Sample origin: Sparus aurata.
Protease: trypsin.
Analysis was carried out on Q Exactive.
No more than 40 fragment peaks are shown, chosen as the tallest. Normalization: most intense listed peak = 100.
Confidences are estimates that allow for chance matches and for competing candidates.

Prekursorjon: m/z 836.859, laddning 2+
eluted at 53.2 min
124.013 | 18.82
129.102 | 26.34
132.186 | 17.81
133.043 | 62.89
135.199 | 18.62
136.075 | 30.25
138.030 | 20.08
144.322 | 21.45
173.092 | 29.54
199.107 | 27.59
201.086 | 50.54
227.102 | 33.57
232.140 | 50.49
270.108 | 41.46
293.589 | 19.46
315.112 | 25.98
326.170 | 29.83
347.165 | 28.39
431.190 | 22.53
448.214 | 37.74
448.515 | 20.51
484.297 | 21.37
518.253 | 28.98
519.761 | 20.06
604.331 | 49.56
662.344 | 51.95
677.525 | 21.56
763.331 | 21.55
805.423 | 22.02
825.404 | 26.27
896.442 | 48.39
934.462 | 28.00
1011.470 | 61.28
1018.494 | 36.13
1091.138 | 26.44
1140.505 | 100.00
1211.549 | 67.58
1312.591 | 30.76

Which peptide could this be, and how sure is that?
#1 AEC(+57.02)TAEDAYTLTDGR (0.99)

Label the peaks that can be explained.
1140.505: y10
1211.549: y11
133.043: immonium C(cam)
1011.470: y9
662.344: y6
201.086: b2
232.140: y2
896.442: y8
448.214: y4
1312.591: y12
136.075: immonium Y
173.092: a2
347.165: y3
825.404: y7
431.190: y4-NH3

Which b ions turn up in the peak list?
b2.